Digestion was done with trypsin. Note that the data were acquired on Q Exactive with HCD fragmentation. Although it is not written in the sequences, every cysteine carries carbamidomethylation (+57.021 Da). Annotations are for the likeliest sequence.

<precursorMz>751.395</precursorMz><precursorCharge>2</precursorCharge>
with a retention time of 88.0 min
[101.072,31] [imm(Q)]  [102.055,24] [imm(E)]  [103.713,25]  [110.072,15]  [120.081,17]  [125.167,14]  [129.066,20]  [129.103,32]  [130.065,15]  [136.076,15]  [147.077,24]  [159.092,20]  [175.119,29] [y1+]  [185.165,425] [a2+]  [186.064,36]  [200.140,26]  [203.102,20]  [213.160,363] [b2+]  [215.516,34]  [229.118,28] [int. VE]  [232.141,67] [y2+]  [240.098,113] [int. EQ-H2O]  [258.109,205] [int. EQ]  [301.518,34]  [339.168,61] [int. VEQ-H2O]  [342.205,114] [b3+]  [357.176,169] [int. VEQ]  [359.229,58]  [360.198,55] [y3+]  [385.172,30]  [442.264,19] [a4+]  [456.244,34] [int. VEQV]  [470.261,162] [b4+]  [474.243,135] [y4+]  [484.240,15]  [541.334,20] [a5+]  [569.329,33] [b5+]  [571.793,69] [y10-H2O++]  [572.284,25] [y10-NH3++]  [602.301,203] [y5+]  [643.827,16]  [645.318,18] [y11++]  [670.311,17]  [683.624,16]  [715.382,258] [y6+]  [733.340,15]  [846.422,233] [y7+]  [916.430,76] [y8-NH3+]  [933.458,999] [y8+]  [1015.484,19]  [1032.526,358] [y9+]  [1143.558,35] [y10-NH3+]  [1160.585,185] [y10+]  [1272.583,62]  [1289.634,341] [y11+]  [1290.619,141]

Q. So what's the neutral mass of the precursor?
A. 1500.775 Da, from (m/z − 1.00728) × 2.

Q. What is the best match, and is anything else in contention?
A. IVEQVSMLQNQGR [confident, 99%]

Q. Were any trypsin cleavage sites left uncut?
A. Missed cleavages: none.

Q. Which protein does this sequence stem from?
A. Delta-1-pyrroline-5-carboxylate synthase (ALDH18A1, A0A8V0X9K4, Gallus gallus), residues 103 to 115.

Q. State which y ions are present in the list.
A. y1, y2, y3, y4, y5, y6, y7, y8, y9, y10 and y11.